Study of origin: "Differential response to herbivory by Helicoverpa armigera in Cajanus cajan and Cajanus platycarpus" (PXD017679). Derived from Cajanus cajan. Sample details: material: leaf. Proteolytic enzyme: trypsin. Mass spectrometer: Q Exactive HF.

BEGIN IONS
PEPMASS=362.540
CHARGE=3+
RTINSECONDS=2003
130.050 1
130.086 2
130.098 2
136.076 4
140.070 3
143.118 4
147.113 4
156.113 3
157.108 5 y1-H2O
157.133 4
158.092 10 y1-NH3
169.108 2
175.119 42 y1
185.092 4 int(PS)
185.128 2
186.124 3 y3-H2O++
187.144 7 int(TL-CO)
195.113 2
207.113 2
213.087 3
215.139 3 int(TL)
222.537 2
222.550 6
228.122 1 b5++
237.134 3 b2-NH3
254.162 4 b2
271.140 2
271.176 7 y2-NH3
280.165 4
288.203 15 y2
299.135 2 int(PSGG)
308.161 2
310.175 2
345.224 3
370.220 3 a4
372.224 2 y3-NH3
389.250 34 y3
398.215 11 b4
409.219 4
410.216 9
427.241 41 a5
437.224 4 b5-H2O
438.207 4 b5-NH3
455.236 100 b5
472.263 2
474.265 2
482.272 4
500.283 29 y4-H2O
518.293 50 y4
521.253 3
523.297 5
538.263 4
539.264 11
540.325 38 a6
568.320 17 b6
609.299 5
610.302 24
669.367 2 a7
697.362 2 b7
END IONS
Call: RPSGGIETLR
Confidence: 99%
Formula: C45H80N16O15 | Calculated monoisotopic mass: 1084.5989 Da | Explained intensity: 77% | Backbone bonds with an ion: 7 of 9 | Order taken from the database: R1-P2, S3-G4